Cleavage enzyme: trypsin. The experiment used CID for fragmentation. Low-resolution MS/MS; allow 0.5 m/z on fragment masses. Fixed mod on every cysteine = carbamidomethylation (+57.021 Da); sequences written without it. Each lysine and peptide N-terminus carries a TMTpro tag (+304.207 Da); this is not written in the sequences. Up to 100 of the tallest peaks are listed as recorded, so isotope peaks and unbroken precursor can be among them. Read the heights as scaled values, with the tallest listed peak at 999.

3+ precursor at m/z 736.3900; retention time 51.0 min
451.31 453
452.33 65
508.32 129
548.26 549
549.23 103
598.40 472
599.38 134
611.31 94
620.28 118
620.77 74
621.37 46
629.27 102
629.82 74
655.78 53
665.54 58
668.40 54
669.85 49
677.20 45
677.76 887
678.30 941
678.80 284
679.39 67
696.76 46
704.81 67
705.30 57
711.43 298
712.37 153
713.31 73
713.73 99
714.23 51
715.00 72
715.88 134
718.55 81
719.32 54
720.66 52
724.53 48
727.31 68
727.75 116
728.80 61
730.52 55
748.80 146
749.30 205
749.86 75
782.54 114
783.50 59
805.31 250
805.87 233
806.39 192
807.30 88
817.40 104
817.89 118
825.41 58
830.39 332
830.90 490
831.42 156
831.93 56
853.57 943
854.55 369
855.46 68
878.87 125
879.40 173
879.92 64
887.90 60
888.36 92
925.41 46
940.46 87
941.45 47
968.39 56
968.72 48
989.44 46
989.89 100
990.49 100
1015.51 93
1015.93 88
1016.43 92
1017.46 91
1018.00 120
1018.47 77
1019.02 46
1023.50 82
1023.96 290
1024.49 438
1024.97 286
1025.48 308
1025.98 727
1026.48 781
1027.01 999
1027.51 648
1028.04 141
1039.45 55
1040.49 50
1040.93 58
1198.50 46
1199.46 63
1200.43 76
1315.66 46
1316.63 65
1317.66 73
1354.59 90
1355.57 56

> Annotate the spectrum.
- 451.31: y1
- 598.40: y2
- 711.43: y3
- 782.54: y4
- 853.57: y5
- 830.90: y11^2+
- 888.36: y12^2+
- 548.26: b2
- 825.41: b4
- 620.28: b7^2+
- 1354.59: b8
- 678.30: b8^2+
- 805.31: b11^2+
- 611.31: b7-H2O^2+
- 748.80: b10^2+ or y10^2+
- 878.87: b12^2+ or y12-H2O^2+
- 452.33: y1 isotope
- 599.38: y2 isotope
- 712.37: y3 isotope
- 783.50: y4 isotope
- 854.55: y5 isotope
- 1355.57: b8 isotope

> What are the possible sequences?
  QDYNREEDAALFK 99%

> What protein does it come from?
Interferon regulatory factor 4 (IRF4, Q15306), residues 60 to 72.

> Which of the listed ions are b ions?
b2, b4, b7, b8 and b11.